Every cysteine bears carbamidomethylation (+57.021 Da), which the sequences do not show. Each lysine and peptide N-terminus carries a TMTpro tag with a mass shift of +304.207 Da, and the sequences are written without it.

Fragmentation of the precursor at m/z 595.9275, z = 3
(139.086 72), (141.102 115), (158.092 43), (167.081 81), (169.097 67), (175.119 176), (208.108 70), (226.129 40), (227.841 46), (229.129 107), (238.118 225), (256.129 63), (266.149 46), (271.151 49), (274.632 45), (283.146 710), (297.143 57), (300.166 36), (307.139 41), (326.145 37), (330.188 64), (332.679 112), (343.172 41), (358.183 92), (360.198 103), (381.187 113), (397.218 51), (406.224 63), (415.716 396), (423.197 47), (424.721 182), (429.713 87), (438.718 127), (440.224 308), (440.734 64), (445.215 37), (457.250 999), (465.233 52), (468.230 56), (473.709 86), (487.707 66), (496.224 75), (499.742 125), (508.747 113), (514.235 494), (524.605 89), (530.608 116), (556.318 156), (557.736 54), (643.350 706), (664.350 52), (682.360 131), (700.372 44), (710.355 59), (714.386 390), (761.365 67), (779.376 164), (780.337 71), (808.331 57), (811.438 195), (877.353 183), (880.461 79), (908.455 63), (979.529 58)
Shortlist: none found
Measured neutral mass: 1784.761 Da

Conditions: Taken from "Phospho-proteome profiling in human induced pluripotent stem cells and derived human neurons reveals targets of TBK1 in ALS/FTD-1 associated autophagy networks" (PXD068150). The material is from Homo sapiens. Protease: trypsin. These are HCD spectra.